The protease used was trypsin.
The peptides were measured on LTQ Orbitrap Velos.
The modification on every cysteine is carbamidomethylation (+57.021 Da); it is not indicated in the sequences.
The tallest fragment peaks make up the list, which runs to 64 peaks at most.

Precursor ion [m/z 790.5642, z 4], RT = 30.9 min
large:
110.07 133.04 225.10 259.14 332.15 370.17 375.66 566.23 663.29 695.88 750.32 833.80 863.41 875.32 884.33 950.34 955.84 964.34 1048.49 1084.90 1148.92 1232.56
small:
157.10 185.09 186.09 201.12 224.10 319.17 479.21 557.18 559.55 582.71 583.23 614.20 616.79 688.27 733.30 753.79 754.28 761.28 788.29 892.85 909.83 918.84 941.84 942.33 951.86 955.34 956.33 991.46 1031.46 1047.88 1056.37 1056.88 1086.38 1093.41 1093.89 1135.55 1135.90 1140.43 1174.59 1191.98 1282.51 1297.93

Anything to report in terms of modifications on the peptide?
Negative.

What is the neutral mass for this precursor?
The m/z less the proton mass (1.00728), all multiplied by 4, is 3158.228 Da.

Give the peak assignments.
750.32 is y7, 663.29 is y6, 964.34 is b16(2+), 863.41 is y8, 332.15 is y6(2+), 370.17 is internal PSGQ, 1148.92 is b20(2+), 884.33 is b15(2+), 133.04 is imm(C(cam)), 1048.49 is y10, 875.32 is b15-H2O(2+), 225.10 is b2, 833.80 is b14(2+), 1232.56 is y12, 110.07 is imm(H), 955.84 is b16-NH3(2+), 1084.90 is b19(2+), 375.66 is y7(2+), 566.23 is y5, 185.09 is internal PS, 688.27 is b12(2+), 616.79 is y12(2+), 753.79 is b13(2+), 557.18 is b5, 955.34 is b16-H2O(2+), 157.10 is internal PS-CO, 991.46 is y9, 186.09 is internal GQ, 1056.88 is b18(2+) 13C, 582.71 is b10(2+), 1031.46 is y10-NH3, 1056.37 is b18(2+), 761.28 is b7, 1047.88 is b18-NH3(2+), 479.21 is y4, 733.30 is y7-NH3, 201.12 is internal IS, 319.17 is y3, 614.20 is b6

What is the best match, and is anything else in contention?
- HSCGDGFCSRPNMCTCPSGQISPSCGSR: 0.99